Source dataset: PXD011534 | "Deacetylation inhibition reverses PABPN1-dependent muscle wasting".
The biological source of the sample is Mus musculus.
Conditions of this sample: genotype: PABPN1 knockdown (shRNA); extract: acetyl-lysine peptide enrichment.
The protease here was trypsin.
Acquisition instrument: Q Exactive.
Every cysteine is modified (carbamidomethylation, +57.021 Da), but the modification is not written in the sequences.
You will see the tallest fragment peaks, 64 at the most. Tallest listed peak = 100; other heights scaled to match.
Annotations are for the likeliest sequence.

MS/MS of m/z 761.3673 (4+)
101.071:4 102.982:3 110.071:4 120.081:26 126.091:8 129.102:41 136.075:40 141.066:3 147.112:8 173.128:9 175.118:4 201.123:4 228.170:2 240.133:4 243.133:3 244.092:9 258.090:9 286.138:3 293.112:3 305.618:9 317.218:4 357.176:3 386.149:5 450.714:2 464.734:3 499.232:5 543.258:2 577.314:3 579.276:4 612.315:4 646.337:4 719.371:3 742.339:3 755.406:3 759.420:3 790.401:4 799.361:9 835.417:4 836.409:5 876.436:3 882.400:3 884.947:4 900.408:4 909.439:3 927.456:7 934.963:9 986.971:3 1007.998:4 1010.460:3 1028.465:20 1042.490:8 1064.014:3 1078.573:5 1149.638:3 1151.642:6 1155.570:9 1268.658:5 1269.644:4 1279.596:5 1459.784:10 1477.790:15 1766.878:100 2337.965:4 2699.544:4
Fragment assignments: 147.112 y1+ +K, 317.218 y2+ +K(ac), 719.371 y6+, 790.401 y7+ +A, 927.456 y8+ +H, 1042.490 y9+ +D, 1155.570 y10+ +L, 1268.658 y11+ +L, 755.406 y13++ +QL, 835.417 y14++ +C, 1766.878 y15+ +P, 1007.998 y17++ +FT, 579.276 b5+, 742.339 b6+ +Y, 799.361 b7+ +G, 900.408 b8+ +T, 1028.465 b9+ +Q, 129.102 y1-H2O+, 882.400 b8-H2O+, 1010.460 b9-H2O+, 258.090 internal-PC, 293.112 internal-YE, 386.149 internal-PCQ, 499.232 internal-PCQL, 612.315 internal-PCQLL, 101.071 Imm-Q, 110.071 Imm-H, 120.081 Imm-F, 126.091 Imm-K(ac)-NH3, 136.075 Imm-Y
Proposed sequence: KYESAYGTQFTPCQLLLDHANNSSK(ac)K
P(correct): 0.99
Modified residues: acetylation on K25; Chemical formula: C133H204N36O44S; Calculated mass: 3041.4553 Da; Bond coverage: 16 of 25; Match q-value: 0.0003; Precursor neutral mass: 3041.440 Da; Residues whose order the peaks leave open: K1-A5, F10-T11, Q14-L15, N21-S24